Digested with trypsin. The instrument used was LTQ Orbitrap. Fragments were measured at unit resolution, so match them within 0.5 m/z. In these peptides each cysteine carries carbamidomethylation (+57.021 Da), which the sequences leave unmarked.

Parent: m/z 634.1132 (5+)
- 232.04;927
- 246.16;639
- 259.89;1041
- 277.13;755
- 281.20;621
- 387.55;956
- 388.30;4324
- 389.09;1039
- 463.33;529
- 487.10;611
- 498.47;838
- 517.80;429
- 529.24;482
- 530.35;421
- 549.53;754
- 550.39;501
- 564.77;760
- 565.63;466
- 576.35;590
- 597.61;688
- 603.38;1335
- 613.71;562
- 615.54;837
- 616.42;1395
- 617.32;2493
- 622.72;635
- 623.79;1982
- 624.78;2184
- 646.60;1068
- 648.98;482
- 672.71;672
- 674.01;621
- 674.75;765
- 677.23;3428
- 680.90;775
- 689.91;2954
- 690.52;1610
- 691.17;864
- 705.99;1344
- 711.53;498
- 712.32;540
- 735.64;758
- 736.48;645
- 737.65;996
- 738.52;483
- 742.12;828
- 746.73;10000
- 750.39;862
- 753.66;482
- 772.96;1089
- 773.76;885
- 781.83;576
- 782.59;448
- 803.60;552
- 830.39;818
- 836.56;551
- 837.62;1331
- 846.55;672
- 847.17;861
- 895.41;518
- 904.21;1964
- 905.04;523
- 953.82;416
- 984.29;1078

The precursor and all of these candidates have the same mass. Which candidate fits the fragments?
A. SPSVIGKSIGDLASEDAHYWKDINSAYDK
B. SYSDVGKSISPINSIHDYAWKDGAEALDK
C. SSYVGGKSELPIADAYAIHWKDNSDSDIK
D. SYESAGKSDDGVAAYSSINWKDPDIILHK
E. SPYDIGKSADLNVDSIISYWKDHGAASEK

E
Matched b and y fragment ions: 4 for A, 5 for B, 8 for C, 7 for D and 20 for E.

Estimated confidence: high
Interpreted peaks: b4 463.33, b5 576.35, y11 2+ 646.60, y12 2+ 689.91, y13 2+ 746.73, y20 3+ 750.39, b15-H2O 2+ 772.96, b15 2+ 781.83, b8-H2O 830.39, y15 2+ 846.55, y16 2+ 904.21